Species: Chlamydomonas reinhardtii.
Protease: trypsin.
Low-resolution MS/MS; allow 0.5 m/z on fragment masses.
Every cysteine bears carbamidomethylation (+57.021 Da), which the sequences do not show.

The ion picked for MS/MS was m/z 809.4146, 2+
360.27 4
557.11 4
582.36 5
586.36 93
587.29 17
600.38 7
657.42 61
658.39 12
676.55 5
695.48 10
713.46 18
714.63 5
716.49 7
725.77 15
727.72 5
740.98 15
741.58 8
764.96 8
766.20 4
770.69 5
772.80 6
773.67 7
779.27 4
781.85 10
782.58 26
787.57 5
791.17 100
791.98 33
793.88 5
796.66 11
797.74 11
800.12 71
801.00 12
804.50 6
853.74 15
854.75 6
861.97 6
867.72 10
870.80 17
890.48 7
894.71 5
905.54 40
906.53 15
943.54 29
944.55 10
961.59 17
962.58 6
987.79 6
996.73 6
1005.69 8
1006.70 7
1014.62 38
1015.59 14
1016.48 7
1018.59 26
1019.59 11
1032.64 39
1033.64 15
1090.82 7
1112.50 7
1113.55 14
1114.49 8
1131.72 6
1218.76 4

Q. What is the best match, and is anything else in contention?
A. GGVDASLLTFAPEQGR (0.99)

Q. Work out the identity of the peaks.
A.
586.36,y5
800.12,parent-18^2+
657.42,y6
905.54,y8
1032.64,b11
1014.62,b11-18
943.54,b10-18
1018.59,y9
713.46,b8
587.29,y5 M+1
961.59,b10
1033.64,b11 M+1
906.53,y8 M+1
1015.59,b11-18 M+1
658.39,y6 M+1
1019.59,y9 M+1
944.55,b10-18 M+1
695.48,b8-18
600.38,b7
962.58,b10 M+1
804.50,y7
1131.72,y10
582.36,b7-18
714.63,b8 M+1
360.27,y3
1218.76,y11